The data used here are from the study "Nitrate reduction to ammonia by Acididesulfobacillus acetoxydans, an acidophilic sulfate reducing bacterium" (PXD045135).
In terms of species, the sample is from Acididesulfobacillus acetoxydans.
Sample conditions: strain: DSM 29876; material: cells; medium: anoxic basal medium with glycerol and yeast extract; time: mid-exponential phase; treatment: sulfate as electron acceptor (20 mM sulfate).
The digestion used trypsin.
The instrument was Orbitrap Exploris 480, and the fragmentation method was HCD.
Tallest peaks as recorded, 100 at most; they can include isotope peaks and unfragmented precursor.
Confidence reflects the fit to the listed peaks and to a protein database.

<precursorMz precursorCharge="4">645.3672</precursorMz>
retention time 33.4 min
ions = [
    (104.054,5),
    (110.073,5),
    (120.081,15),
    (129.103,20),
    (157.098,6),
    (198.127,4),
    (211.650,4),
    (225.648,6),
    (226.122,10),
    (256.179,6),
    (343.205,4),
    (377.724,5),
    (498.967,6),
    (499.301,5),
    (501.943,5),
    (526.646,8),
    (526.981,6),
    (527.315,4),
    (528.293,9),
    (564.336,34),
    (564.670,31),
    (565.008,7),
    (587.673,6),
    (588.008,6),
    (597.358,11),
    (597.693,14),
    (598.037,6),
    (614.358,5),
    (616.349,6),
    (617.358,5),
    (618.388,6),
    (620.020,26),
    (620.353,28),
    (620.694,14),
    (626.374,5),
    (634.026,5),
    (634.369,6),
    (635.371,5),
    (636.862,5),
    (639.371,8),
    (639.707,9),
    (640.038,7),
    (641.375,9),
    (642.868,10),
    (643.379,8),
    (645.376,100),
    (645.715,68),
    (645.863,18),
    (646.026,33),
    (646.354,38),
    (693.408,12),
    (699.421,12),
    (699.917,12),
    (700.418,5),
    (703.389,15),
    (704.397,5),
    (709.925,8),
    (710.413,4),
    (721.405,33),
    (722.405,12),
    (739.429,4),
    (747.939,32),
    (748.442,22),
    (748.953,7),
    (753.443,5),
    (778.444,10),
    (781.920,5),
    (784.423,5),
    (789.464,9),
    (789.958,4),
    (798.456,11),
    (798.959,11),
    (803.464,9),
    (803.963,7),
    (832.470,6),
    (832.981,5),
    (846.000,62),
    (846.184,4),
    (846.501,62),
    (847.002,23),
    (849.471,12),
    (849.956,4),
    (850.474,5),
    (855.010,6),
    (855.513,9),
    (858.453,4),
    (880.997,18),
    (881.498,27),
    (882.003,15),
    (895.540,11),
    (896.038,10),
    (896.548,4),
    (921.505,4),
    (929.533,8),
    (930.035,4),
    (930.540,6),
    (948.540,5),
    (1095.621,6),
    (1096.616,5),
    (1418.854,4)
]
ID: RVPPPSSPPSASPLLFVAHLANAPR
Estimated probability: 0.99
Modified residues: none
Theoretical neutral mass: 2577.4180 Da
Share of listed intensity explained: 29%
Cleavages seen: 15 of 24
Neutral mass: 2577.440 Da
Fragment ions: 110.07 [imm H] | 120.08 [b2-NH3^2] | 225.65 [b4^2] | 256.18 [b2] | 343.21 [y3] | 528.29 [y5] | 587.67 [y17^3] | 588.01 [y17^3 13C] | 616.35 [b6-H2O] | 617.36 [b6-H2O 13C] | 620.02 [y18^3] | 620.35 [y18^3 13C] | 634.37 [b6] | 635.37 [b6 13C] | 641.38 [y6] | 693.41 [a7] | 703.39 [b7-H2O] | 704.40 [b7-H2O 13C] | 709.93 [y13^2] | 721.41 [b7] | 722.41 [b7 13C] | 753.44 [y14^2] | 778.44 [y7] | 832.47 [y16^2] | 849.47 [y8] | 850.47 [y8 13C] | 881.00 [y17^2] | 881.50 [y17^2 13C] | 882.00 [y17^2 13C2] | 929.53 [y18^2] | 930.04 [y18^2 13C] | 930.54 [y18^2 13C2] | 948.54 [y9] | 1095.62 [y10] | 1096.62 [y10 13C] | 1418.85 [y13]